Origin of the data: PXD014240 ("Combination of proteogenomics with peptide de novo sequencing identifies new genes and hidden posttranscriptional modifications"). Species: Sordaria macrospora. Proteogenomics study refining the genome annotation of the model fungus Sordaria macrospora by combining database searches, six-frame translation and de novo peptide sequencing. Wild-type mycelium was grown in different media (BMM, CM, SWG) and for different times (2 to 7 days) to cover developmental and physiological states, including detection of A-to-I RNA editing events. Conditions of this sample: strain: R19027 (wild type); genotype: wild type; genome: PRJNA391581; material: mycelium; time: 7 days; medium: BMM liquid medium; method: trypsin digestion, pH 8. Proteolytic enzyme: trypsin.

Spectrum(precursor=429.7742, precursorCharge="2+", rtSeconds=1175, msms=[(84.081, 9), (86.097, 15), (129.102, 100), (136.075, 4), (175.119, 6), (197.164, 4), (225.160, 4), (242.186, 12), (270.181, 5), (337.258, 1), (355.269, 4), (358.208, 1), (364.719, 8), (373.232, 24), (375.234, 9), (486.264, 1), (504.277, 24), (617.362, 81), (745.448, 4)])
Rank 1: LKLESLR
Assignment confidence: 85%
Matched intensity: 64%; Measured neutral mass: 857.534 Da; Residues whose order the peaks leave open: S5-L6
Marked peaks: imm K-NH3 84.081; imm L/I 86.097; y1 175.119; b2-NH3 225.160; b2 242.186; b3-H2O 337.258; b3 355.269; y3-NH3 358.208; y6-NH3++ 364.719; y6++ 373.232; y3 375.234; y4-H2O 486.264; y4 504.277; y5 617.362; y6 745.448